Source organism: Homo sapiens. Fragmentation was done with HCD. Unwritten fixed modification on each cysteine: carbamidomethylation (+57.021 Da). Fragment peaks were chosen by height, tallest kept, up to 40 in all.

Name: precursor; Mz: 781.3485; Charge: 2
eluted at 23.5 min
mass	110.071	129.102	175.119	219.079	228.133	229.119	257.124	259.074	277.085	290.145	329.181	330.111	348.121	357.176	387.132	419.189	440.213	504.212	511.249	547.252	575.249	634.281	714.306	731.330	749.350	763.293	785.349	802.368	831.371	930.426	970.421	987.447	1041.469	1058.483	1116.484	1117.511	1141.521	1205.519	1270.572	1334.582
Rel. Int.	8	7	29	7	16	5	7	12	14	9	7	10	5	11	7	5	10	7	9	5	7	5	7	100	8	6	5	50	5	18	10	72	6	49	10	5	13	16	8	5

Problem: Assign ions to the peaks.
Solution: 175.119 y1, 219.079 internal M[Oxidation]A, 228.133 b3, 229.119 internal VE, 257.124 internal AGQ, 259.074 internal EM[Oxidation]-H2O, 277.085 internal EM[Oxidation], 290.145 y2, 329.181 a4, 330.111 internal EM[Oxidation]A-H2O, 348.121 internal EM[Oxidation]A, 357.176 b4, 419.189 y3, 440.213 b5-CH4SO, 504.212 b5, 511.249 b6-CH4SO, 547.252 y4, 575.249 b6, 634.281 y5, 714.306 y6-NH3, 731.330 y6, 749.350 precursor-CH4SO²⁺, 785.349 y7-NH3, 802.368 y7, 831.371 b9, 930.426 y8, 970.421 y9-NH3, 987.447 y9, 1058.483 y10, 1141.521 y11-CH4SO, 1205.519 y11, 1270.572 y12-CH4SO

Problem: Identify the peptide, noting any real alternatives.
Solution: AGVEM[Oxidation]AGQAPSQEDR
Reliability: firm

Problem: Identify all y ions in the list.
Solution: y1, y2, y3, y4, y5, y6, y7, y8, y9, y10 and y11.

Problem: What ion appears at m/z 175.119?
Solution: The peak at m/z 175.119 is y1: the last residue (R), charge 1+.

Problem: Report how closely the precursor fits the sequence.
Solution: Compared with the calculated m/z (781.3492), the error amounts to -0.9 ppm.